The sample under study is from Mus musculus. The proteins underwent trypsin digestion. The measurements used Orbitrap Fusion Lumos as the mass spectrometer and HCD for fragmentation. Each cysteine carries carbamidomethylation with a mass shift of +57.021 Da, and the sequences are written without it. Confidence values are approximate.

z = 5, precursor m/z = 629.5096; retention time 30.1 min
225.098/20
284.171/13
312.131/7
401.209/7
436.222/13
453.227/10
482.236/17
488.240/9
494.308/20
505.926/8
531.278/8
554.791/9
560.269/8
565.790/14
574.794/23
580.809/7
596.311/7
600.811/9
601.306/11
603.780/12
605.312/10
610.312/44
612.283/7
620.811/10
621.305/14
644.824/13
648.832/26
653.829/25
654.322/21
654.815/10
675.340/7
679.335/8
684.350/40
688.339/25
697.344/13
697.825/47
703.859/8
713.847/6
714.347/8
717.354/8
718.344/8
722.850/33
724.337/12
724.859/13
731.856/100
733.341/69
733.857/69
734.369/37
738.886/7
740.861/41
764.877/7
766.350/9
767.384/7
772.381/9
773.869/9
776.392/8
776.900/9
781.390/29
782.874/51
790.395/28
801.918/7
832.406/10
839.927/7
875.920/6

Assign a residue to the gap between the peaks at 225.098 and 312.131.
The match is serine (S): gap 87.033, residue mass 87.032.

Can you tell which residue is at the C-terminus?
K, that is, lysine.

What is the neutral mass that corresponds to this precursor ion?
In daltons, 3142.512, from (m/z − 1.00728) × 5.

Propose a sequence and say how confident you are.
HSSPVGRPSVGSASSSVVASTSGSKEGS(+79.97)PLHK, 90% or HSSPVGRPSVGSASSSVVASTSGS(+79.97)KEGSPLHK, 5%

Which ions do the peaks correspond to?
{"b2": 225.098, "y2": 284.171, "b3": 312.131, "b8-NH3++": 401.209, "b14+++": 436.222, "b9++": 453.227, "y8++": 488.240, "y4": 494.308, "b11++": 531.278, "y11-H3PO4++": 554.791, "y10++": 560.269, "b12-H2O++": 565.790, "b12++": 574.794, "b13-H2O++": 601.306, "y11++": 603.780, "y12-H3PO4++": 605.312, "b13++": 610.312, "b14-H2O++": 644.824, "y13-H3PO4++": 648.832, "b14++": 653.829, "y14-H3PO4++": 684.350, "b15-H2O++": 688.339, "b15++": 697.344, "y13++": 697.825, "y14-H2O++": 724.337, "b16-H2O++": 731.856, "y14++": 733.341, "b16++": 740.861, "y15-H2O++": 773.869, "b17-H2O++": 781.390, "y15++": 782.874, "b17++": 790.395, "y16++": 832.406, "b18++": 839.927, "y17++": 875.920}

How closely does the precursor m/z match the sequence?
The computed m/z is 629.5082; the error is therefore +2.3 ppm.

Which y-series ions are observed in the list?
y2, y4, y8, y10, y11, y13, y14, y15, y16 and y17.

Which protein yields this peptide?
CAP-Gly domain-containing linker protein 2 (Clip2, Q9Z0H8), residues 16 to 47; it is shared, with other genes numbering 1.